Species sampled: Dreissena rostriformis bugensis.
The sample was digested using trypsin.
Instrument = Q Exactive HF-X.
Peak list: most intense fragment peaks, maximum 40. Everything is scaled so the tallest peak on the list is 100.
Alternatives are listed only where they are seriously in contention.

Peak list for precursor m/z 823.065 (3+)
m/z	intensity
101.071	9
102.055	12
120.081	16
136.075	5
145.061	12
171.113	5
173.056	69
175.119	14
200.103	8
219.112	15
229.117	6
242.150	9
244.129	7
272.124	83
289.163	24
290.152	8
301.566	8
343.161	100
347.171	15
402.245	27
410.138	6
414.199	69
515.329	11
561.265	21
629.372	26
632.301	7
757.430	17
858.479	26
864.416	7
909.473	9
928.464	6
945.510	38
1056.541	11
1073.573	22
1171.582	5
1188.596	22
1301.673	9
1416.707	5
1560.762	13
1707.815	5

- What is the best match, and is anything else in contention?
  - [+43.0058]-EVAAFAQFGSDLDQSTQNLLNR (fairly confident)

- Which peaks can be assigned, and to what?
  343.161 b(3), 272.124 b(2), 173.056 b(1), 414.199 b(4), 945.510 y(8), 402.245 y(3), 858.479 y(7), 629.372 y(5), 289.163 y(2), 1073.573 y(9), 1188.596 y(10), 561.265 b(5), 757.430 y(6), 120.081 imm F, 347.171 int FAQ, 219.112 int AF, 175.119 y(1), 1560.762 y(14), 145.061 a(1), 102.055 imm E, 1056.541 y(9)-NH3, 515.329 y(4), 1301.673 y(11), 101.071 imm Q, 242.150 int VAA, 290.152 int AAF, 200.103 int AQ, 632.301 b(6), 244.129 a(2), 229.117 int DL, 171.113 int VA, 1416.707 y(12), 1707.815 y(15)

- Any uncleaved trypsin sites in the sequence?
  The peptide contains none.

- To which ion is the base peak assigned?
  Assignment for m/z 343.161: b(3), i.e. the first 3 residues (EVA), charge 1+.

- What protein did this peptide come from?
  ATP synthase alpha subunit C-terminal domain-containing protein (DPMN_112919, A0A9D4QQG4, Dreissena polymorpha), residues 10 to 31.